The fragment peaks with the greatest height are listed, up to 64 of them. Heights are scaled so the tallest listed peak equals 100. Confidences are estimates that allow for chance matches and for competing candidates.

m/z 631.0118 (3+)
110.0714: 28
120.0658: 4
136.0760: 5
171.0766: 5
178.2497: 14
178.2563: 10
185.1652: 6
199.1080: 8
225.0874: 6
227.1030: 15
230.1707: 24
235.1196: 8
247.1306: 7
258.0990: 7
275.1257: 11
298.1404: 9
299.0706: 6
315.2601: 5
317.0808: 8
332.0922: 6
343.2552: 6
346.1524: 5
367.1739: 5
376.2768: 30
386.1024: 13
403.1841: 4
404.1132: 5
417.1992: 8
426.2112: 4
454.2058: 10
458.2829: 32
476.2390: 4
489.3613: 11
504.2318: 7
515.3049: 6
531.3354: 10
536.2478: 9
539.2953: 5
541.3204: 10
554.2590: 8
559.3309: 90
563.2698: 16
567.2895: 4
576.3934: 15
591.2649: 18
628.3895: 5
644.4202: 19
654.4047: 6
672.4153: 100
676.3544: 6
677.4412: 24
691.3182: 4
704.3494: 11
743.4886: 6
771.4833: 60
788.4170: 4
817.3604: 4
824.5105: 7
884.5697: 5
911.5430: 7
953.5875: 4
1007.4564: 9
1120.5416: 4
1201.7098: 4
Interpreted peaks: 120.0658 is y1, 417.1992 is y4, 554.2590 is y5, 691.3182 is y6, 1007.4564 is y9, 504.2318 is y9 2+, 1120.5416 is y10, 343.2552 is b1, 458.2829 is b2, 559.3309 is b3, 672.4153 is b4, 771.4833 is b5, 884.5697 is b6, 536.2478 is y5-H2O, 541.3204 is b3-H2O, 654.4047 is b4-H2O, 953.5875 is b7-H2O, 315.2601 is a1, 531.3354 is a3, 644.4202 is a4, 743.4886 is a5, 199.1080 is int(PE-CO), 227.1030 is int(PE), 235.1196 is int(HP), 247.1306 is int(HH-CO), 275.1257 is int(HH), 298.1404 is int(PEA), 367.1739 is int(TQH), 403.1841 is int(QHH), 454.2058 is int(STQH), 110.0714 is immonium H, 230.1707 is whole tag
Best candidate: (+229.16)-IDTIVISTQHHPEAT (0.99)
PTMs: a TMT 6/10/11-plex tag on the N-terminus
Chemical formula: C80[13C]4H136N21[15N]O27
Error: +4.5 ppm
Bonds covered: 10 of 14
Species: Desulfitobacterium hafniense
Neutral mass: 1890.014 Da
Order taken from the database: S7-Q9, P12-A14

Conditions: Taxonomy: Desulfitobacterium hafniense DCB-2. Experimental condition: strain: DCB-2; material: cells; extract: OFF-Gel peptide fraction; fraction: 04. The digestion used trypsin. Mass spectrometer: Orbitrap Fusion Lumos. Fragmentation method: HCD.